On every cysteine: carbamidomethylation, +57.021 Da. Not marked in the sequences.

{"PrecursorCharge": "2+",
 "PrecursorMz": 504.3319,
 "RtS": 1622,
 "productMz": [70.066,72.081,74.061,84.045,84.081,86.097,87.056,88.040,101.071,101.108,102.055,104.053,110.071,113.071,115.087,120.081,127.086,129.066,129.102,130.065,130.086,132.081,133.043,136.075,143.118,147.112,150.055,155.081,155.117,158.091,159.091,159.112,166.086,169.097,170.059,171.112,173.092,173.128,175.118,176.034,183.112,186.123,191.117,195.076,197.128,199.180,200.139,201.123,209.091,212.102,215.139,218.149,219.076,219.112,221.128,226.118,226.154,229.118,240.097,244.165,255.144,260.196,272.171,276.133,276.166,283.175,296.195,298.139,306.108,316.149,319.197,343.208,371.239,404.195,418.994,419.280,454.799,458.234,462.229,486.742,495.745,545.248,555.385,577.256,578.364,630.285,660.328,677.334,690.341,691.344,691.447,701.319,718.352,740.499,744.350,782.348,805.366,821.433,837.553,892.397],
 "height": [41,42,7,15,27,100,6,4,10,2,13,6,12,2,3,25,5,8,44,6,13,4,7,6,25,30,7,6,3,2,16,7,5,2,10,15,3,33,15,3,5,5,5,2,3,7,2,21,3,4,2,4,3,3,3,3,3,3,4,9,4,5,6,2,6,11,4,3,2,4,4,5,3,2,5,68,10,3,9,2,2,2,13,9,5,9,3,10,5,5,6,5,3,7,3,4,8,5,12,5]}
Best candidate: VAPGKPVVLK (high)
Molecular formula: C48H86N12O11
Error: -4.6 ppm
Backbone bonds with an ion: 6 of 9
From protein: Signal transducer and activator of transcription (stat6, A0A671XTV0)
Identified fragments: {"70.066": "immonium P", "72.081": "immonium V", "84.081": "immonium K-NH3", "86.097": "immonium L/I", "101.108": "immonium K", "129.102": "y_1-H2O", "130.086": "y_1-NH3", "143.118": "a_2", "147.112": "y_1", "171.112": "b_2", "226.118": "int. APG", "260.196": "y_2", "283.175": "int. PGK", "296.195": "int. PVV", "419.280": "y_8^2+", "454.799": "y_9^2+", "555.385": "y_5", "578.364": "int. PGKPVV", "740.499": "y_7", "837.553": "y_8"}
Further peaks fit a co-eluting peptide: LSDLDGETR (2+, m/z 503.25): y_1 175.118, b_2 201.123, y_2 276.166, b_3 316.149, y_4 462.229, y_5 577.256, y_6 690.341, y_7 805.366, y_8 892.397

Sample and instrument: Sample organism: Sparus aurata. Recorded for this sample: material: skin mucus; treatment: hypoxia. Proteolytic enzyme: trypsin. Run on Q Exactive.